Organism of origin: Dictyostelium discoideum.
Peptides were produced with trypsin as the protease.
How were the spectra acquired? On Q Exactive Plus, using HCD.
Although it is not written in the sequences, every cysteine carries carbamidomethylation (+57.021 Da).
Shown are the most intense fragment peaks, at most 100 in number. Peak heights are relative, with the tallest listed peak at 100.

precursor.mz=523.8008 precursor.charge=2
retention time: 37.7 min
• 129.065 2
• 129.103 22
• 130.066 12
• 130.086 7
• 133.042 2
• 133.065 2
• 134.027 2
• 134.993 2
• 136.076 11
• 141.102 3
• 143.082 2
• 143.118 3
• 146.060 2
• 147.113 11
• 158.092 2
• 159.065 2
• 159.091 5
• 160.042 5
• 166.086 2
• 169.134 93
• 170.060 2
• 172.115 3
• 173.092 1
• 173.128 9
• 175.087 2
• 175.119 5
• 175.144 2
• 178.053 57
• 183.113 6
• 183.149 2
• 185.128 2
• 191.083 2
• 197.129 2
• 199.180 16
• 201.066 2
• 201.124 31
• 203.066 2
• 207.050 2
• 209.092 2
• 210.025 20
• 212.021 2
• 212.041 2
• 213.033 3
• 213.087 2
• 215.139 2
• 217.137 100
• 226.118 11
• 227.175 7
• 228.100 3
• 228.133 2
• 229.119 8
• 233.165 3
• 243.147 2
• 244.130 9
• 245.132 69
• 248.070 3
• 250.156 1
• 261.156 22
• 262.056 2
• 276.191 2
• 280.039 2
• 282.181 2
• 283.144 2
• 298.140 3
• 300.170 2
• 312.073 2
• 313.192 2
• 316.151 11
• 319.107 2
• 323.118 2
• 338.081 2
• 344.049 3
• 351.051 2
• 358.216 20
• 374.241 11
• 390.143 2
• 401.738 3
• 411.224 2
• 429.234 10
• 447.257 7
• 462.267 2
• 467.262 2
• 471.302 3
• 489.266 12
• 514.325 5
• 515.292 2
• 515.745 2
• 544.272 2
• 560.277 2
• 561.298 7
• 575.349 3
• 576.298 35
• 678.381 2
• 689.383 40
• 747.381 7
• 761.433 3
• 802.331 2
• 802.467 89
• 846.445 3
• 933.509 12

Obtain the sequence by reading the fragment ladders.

The precursor at m/z 523.8008, charge 2+, has a neutral mass of 1045.587 Da.

For the y series, read from the C-terminus and start from water plus a proton (19.018):
y1 147.113: +128.095 = K
y2 261.156: +114.043 = N
y3 374.241: +113.085 = L/I
y4 489.266: +115.025 = D
y5 576.298: +87.032 = S
y6 689.383: +113.085 = L/I
y7 802.467: +113.084 = L/I
y8 933.509: +131.042 = M
From the last y ion up to MH+: 113.09 = L/I

b fragments, read from the N-terminus, starting with one proton (1.007):
b2 245.132: +244.125 = a gap that could be F + P, or L/I + M
b3 358.216: +113.084 = L/I
b4 471.302: +113.086 = L/I

The spectrum matches LMLLSDINK, whose calculated mass is 1045.584 Da. Note that the steps do not separate L from I.

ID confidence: almost certain, 99%
Assignments: 129.103 y_1-H2O; 130.086 y_1-NH3; 147.113 y_1; 173.128 LS-CO internal; 183.113 LS-H2O internal; 199.180 LL-CO internal; 201.124 LS internal; 203.066 SD internal; 217.137 a_2; 227.175 LL internal; 228.133 IN internal; 229.119 DI internal; 243.147 y_2-H2O; 244.130 y_2-NH3; 245.132 b_2; 261.156 y_2; 298.140 LSD-H2O internal; 316.151 LSD internal; 358.216 b_3; 374.241 y_3; 401.738 y_7^2+; 429.234 LLSD internal; 467.262 y_8^2+; 471.302 b_4; 489.266 y_4; 515.292 p-NH3^2+; 576.298 y_5; 689.383 y_6; 802.467 y_7; 933.509 y_8